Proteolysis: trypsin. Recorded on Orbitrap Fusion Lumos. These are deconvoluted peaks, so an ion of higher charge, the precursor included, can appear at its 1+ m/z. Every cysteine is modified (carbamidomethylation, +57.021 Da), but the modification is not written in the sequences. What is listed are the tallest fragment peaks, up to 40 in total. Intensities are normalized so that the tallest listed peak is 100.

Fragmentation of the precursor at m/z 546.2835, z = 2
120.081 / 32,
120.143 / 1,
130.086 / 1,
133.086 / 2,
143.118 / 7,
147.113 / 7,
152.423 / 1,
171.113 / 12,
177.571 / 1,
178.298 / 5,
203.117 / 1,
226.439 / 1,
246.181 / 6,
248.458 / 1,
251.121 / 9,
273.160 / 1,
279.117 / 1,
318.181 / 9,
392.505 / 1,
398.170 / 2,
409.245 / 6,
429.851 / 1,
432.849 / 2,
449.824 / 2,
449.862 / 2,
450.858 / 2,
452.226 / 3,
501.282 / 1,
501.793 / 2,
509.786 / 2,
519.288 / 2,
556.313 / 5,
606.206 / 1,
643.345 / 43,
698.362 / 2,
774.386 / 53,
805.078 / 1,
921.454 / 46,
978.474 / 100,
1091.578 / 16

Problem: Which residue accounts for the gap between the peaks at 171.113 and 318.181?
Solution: For a gap of 147.068, the match is phenylalanine (F), with residue mass 147.068.

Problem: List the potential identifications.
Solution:
#1 LGFMSFYVK (99%)

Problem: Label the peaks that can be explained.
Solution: 120.081 = imm(F), 130.086 = y1-NH3, 143.118 = a2, 147.113 = y1, 171.113 = b2, 246.181 = y2, 251.121 = int FM-CO, 279.117 = int FM, 318.181 = b3, 398.170 = int SFY, 409.245 = y3, 452.226 = y7-H2O^2, 556.313 = y4, 643.345 = y5, 774.386 = y6, 921.454 = y7, 978.474 = y8

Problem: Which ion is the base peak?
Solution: m/z: 978.474 | Ion: y8 | Description: the last 8 residues (GFMSFYVK), charge 1+

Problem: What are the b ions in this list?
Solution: b2 and b3.

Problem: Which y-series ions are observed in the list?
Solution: y1, y2, y3, y4, y5, y6, y7 and y8.